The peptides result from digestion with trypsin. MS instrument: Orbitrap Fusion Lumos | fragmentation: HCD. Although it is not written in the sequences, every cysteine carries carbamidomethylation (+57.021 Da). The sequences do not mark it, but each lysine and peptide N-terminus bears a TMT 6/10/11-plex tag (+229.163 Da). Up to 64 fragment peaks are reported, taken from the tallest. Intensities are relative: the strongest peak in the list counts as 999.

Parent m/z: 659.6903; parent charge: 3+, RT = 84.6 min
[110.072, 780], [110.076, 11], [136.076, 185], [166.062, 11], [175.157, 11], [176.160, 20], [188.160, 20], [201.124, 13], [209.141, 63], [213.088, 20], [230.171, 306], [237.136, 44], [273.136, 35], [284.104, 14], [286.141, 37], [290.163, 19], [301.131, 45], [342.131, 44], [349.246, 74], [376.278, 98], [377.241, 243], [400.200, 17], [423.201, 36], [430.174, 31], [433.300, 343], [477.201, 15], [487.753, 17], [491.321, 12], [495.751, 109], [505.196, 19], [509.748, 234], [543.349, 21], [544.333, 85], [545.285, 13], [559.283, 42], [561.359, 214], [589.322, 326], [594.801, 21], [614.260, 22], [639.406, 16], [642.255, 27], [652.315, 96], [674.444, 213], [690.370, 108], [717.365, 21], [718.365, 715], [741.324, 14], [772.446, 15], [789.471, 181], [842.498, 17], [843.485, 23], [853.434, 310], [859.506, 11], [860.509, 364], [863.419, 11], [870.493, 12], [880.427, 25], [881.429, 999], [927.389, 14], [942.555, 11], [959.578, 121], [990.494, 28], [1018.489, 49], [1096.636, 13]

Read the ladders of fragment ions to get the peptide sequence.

Charge 3+ and m/z 659.6903 put the neutral mass of the precursor at 1976.049 Da.

y ions, from the C-terminus, starting at water plus a proton (19.018):
y1 376.278: +357.260 = K(+229.16)
y2 433.300: +57.022 = G
y3 561.359: +128.059 = Q
y4 674.444: +113.085 = L/I
y5 789.471: +115.027 = D
y6 860.509: +71.038 = A
y7 959.578: +99.069 = V
y8 1096.636: +137.058 = H
Beyond the last y ion, up to the whole peptide (MH+): 880.42 = residues left unassigned

b series, read from the N-terminus, starting from a proton (1.007):
b1 377.241: +376.234 = F with the terminal +229.16
b3 589.322: +212.081 = tentatively D + P, order unknown
b4 718.365: +129.043 = E
b5 881.429: +163.064 = Y
b6 1018.489: +137.060 = H

The steps fix F[212.081 Da]EYHVADLQGK, where a mass stands for residues that they leave open. L is written for L/I.

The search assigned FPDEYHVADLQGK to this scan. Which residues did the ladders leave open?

The gap of 212.081 is PD, calculated 212.080.
Whole peptide: calculated 1976.041 Da, measured 1976.049.

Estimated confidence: secure
Peak labels: y1 (376.278), y2 (433.300), y3 (561.359), y4 (674.444), y5 (789.471), y6 (860.509), y7 (959.578), y8 (1096.636), b1 (377.241), b3 (589.322), b4 (718.365), b5 (881.429), b6 (1018.489), b6++ (509.748), b7++ (559.283), b8++ (594.801), b9++ (652.315), y3-H2O (543.349), y3-NH3 (544.333), y5-NH3 (772.446), y6-H2O (842.498), y6-NH3 (843.485), y7-NH3 (942.555), b5-H2O (863.419), a1 (349.246), a4 (690.370), a5 (853.434), a6 (990.494), int HV-CO (209.141), int PD (213.088), int HV (237.136), int YH-CO (273.136), int VAD (286.141), int YH (301.131), int PDE (342.131), int YHV (400.200), int HVAD (423.201), int EYH (430.174), int PDEY (505.196), int PDEYH (642.255), int PDEYHV (741.324), Imm-H (110.072), Imm-Y (136.076), whole tag (230.171)